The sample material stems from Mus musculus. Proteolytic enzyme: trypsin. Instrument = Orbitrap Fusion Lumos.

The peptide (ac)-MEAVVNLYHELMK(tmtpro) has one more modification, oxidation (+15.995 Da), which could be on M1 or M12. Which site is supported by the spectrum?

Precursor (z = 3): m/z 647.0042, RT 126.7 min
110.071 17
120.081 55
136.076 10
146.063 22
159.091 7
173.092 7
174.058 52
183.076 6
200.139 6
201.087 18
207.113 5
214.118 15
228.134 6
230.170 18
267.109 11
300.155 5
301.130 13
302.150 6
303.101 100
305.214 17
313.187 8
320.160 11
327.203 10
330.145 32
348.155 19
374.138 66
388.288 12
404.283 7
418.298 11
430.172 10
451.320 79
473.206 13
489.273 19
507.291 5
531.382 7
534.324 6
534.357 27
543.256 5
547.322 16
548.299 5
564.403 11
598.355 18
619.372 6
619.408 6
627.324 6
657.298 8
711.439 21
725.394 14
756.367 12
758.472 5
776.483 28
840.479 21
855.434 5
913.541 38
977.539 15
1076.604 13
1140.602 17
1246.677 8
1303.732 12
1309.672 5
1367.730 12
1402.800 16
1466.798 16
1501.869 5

The ion evidence from b1 at 174.058, b2 at 303.101 and b3 at 374.138 matches a modified M12 and not a modification on M1. M12 is the modified position, so the peptide reads (ac)-MEAVVNLYHELM(ox)K(tmtpro).

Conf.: firm, 99%
Peak labels: 110.07 (Imm-H), 136.08 (Imm-Y), 146.06 (a1), 173.09 (internal EA-28), 174.06 (b1), 183.08 (internal EA-18), 200.14 (internal NL-28), 201.09 (internal EA), 214.12 (internal VN), 228.13 (internal NL), 267.11 (internal HE), 300.16 (internal EAV), 301.13 (internal YH), 303.10 (b2), 305.21 (whole tag), 313.19 (internal VVN), 327.20 (internal VNL), 374.14 (b3), 430.17 (internal YHE), 451.32 (y1), 473.21 (b4), 489.27 (y5(2+)), 534.36 (y2-64), 543.26 (internal LYHE), 598.36 (y2), 711.44 (y3), 725.39 (y9-17(2+)), 776.48 (y4-64), 840.48 (y4), 913.54 (y5-64), 977.54 (y5), 1076.60 (y6-64), 1140.60 (y6), 1303.73 (y8-64), 1367.73 (y8), 1402.80 (y9-64), 1466.80 (y9), 1501.87 (y10-64)